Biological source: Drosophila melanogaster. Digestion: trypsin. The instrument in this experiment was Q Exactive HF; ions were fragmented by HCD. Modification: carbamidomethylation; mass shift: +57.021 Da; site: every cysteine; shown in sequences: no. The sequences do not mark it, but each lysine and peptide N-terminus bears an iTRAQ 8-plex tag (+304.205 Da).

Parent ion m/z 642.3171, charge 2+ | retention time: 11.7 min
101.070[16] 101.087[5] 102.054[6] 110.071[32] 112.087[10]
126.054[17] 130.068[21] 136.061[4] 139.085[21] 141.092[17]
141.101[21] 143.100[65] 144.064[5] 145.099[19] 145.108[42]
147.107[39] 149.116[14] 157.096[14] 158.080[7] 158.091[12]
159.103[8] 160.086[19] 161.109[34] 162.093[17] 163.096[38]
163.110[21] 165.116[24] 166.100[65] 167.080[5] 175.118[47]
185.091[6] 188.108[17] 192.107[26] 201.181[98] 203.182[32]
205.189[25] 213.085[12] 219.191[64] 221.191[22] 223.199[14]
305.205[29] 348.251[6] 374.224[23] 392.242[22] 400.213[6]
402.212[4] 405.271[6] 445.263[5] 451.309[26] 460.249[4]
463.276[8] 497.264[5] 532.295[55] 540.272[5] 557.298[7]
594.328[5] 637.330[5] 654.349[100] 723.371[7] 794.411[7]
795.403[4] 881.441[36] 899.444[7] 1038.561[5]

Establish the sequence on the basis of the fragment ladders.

The neutral mass of the precursor (m/z 642.3171, 2+) is 1282.620 Da.

We read the y series from the C-terminus, starting from water plus a proton (19.018):
y1 175.118: +156.100 = R
y(n) 460.249: +285.131 = maybe E + R, or V + W; order not shown
y(n) 557.298: +97.049 = P
y(n) 654.349: +97.051 = P
From the last y ion to the intact peptide (MH+): 629.28 = an unread stretch

b series | from N-terminus | start H+ (1.007):
b1 392.242: +391.235 = S with the terminal +304.21
b2 463.276: +71.034 = A

Between the cleavages of b 463.276 and y 654.349, by the precursor mass: 167.01 = S(+79.97)

Partial sequence: SAS[+79.9663]PP<gap 285.131>R.

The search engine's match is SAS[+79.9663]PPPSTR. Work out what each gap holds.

The gap of 285.131 is PST, calculated 285.132.
Its calculated mass is 1282.623 Da, and the precursor gives 1282.620.

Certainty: 99%
Labelled peaks: [(112.087, "imm R-NH3"), (158.091, "y1-NH3"), (175.118, "y1"), (392.242, "b1"), (445.263, "b2-H2O"), (460.249, "y4"), (463.276, "b2"), (532.295, "b3-H3PO4"), (540.272, "y5-NH3"), (557.298, "y5"), (637.330, "y6-NH3"), (654.349, "y6"), (723.371, "y7-H3PO4"), (794.411, "y8-H3PO4")]